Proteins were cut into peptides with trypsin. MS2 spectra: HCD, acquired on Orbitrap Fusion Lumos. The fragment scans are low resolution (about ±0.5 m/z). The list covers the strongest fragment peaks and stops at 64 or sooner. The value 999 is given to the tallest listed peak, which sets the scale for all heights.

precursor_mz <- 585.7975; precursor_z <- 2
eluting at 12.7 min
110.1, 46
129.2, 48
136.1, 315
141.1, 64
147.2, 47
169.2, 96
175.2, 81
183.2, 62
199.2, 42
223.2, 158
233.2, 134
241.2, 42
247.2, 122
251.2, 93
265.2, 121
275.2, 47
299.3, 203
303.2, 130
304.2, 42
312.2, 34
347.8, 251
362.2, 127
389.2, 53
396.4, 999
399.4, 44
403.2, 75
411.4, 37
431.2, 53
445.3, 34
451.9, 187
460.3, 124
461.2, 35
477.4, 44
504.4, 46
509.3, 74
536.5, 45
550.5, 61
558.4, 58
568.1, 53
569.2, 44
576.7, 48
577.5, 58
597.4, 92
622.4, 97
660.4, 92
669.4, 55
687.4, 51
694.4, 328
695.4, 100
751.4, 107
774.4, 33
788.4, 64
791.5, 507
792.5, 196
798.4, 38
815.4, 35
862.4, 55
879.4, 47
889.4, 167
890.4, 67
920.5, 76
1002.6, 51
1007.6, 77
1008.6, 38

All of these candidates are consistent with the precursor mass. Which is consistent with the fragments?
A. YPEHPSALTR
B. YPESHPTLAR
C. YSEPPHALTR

YSEPPHALTR, listed as C. Looking at matched b and y ions, we get 6 for A, 7 for B and 14 for C.

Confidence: 0.99
Ions assigned: immonium H = 110.1; y1 = 175.2; a2 = 223.2; b2-18 = 233.2; b2 = 251.2; y5^2+ = 299.3; y6^2+ = 347.8; b3-18 = 362.2; y3 = 389.2; y7^2+ = 396.4; y8-18^2+ = 451.9; y4 = 460.3; y4 isotope = 461.2; b4 = 477.4; y9^2+ = 504.4; y5 = 597.4; y6 = 694.4; y6 isotope = 695.4; y7-17 = 774.4; y7 = 791.5; y7 isotope = 792.5; y8 = 920.5; y9 = 1007.6; y9 isotope = 1008.6